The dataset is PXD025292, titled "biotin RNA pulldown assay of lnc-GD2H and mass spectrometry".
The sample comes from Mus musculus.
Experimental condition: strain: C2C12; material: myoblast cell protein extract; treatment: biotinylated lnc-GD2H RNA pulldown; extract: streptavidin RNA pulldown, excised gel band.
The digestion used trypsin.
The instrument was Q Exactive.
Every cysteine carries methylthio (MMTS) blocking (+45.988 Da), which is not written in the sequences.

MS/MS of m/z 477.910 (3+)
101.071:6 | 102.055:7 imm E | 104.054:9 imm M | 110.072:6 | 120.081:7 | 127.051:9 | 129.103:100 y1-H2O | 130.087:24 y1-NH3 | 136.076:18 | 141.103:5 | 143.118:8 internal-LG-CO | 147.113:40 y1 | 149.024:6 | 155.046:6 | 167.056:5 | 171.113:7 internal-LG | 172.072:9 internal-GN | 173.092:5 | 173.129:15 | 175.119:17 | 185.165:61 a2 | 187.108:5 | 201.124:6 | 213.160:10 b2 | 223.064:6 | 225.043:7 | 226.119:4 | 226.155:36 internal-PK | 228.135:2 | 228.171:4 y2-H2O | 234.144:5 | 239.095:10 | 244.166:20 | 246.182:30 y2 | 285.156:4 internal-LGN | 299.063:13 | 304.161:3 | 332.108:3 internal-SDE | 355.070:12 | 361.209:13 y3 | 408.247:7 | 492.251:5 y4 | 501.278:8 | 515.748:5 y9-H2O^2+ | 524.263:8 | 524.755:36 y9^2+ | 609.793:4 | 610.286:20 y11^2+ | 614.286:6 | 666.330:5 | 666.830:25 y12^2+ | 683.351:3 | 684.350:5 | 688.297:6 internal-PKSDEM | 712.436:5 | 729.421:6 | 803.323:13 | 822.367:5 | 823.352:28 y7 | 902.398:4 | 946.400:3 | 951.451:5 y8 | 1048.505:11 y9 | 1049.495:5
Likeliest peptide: VLGNPKSDEMN(+0.98)VK
Assignment confidence: 99%
Not ruled out: none found
Modifications: deamidation on N11
Molecular formula: C60H102N16O22S
Bond coverage: 9 of 12
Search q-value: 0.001
Taxon: Mus musculus
Precursor neutral mass: 1430.708 Da